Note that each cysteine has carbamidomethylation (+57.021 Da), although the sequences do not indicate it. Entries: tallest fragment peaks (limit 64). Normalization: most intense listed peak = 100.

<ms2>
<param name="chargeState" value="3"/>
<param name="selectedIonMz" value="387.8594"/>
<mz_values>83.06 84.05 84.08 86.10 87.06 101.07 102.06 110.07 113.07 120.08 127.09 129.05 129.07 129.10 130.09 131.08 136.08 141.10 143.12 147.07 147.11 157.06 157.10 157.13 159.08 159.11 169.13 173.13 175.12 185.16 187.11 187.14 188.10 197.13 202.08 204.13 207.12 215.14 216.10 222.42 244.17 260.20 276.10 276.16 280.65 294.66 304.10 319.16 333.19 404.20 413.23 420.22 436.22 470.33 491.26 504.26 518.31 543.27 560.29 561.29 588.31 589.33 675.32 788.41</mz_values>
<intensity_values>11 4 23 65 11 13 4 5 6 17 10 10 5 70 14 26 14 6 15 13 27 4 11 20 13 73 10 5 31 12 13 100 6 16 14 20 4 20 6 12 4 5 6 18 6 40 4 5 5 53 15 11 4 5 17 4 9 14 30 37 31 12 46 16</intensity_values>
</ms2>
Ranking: {"ASNTLDFHTR": "confident, 99%"}
Calculated monoisotopic mass: 1160.5574 Da; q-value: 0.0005; Order taken from the database: A1-S2, N3-T4
Peak labels: 175.12 -> y1; 276.16 -> y2; 413.23 -> y3; 207.12 -> y3++; 560.29 -> y4; 280.65 -> y4++; 675.32 -> y5; 788.41 -> y6; 159.08 -> b2; 436.22 -> y7-H2O++; 131.08 -> a2; 86.10 -> immonium L/I; 87.06 -> immonium N; 110.07 -> immonium H; 120.08 -> immonium F

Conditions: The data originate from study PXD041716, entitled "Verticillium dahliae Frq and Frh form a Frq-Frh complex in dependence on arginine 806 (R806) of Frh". The sample is from Verticillium dahliae JR2. Enzyme used for proteolysis: trypsin. These spectra were measured on Q Exactive HF. Where isotope peaks gave a fragment's charge, it was converted to its singly charged m/z.